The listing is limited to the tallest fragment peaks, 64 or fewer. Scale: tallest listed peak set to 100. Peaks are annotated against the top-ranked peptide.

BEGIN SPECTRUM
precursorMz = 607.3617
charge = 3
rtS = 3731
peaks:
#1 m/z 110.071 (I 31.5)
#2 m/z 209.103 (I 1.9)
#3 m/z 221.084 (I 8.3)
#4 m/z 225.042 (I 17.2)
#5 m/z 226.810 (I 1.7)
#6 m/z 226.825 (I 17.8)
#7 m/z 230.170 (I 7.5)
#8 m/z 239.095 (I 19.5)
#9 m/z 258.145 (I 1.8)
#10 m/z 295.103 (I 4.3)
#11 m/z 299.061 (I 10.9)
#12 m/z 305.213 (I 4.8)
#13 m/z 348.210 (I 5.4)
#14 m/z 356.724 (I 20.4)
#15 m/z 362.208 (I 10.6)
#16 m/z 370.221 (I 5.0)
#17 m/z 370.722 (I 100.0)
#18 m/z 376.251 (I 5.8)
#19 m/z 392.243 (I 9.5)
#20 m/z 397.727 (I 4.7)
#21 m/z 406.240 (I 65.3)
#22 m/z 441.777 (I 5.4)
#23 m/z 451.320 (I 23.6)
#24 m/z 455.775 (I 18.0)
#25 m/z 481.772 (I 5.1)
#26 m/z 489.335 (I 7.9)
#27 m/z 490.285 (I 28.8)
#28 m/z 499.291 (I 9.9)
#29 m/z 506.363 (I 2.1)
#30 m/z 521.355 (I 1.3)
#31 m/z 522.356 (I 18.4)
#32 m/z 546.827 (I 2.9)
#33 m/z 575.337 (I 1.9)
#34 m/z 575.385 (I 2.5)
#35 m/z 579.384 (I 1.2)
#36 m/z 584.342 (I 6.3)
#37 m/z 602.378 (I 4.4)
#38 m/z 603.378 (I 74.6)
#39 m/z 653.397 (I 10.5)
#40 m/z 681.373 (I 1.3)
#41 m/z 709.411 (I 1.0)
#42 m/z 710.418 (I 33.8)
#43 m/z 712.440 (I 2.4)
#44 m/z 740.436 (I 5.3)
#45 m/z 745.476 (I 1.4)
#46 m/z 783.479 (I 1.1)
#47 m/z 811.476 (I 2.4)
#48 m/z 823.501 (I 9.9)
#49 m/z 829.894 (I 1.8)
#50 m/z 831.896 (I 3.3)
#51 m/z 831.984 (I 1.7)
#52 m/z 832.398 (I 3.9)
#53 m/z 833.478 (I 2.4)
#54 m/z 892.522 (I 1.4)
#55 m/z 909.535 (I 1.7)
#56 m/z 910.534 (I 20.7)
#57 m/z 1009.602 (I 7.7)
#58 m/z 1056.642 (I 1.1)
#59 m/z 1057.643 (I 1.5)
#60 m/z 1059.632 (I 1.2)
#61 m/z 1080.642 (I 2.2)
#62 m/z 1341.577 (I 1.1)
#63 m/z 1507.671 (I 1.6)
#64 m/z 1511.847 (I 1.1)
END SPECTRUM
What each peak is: 451.32 is y1 +K(+304.21); 522.36 is y2 +A; 653.40 is y3 +M; 710.42 is y4 +G; 823.50 is y5 +L; 1009.60 is y7 +VS; 1080.64 is y8 +A; 376.25 is b1 +(+304.21)-A; 489.34 is b2 +L; 603.38 is b3 +N; 740.44 is b4 +H; 370.72 is b4^2+; 811.48 is b5 +A; 406.24 is b5^2+; 910.53 is b6 +V; 455.78 is b6^2+; 499.29 is b7^2+ +S; 584.34 is b9^2+ +LG; 362.21 is b4-NH3^2+; 397.73 is b5-NH3^2+; 490.29 is b7-H2O^2+; 546.83 is b8-H2O^2+; 575.34 is b9-H2O^2+; 575.39 is a3; 712.44 is a4; 783.48 is a5; 209.10 is HA internal; 258.15 is AVS internal; 110.07 is imm(H); 305.21 is cleaved tag
Leading candidate: (+304.21)-ALNHAVSLGMAK(+304.21) - 99%
Mods: a TMTpro tag on the N-terminus and a TMTpro tag on K12
Chemical formula: C68[13C]14H140N18[15N]4O21S
Calculated monoisotopic mass: 1819.0635 Da
Precursor mass error: -0.1 ppm
Share of listed intensity explained: 75%
Cleavages seen: 11 of 11
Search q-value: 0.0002
Measured neutral mass: 1819.063 Da

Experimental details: The peptides result from digestion with trypsin. The instrument used was Orbitrap Fusion Lumos.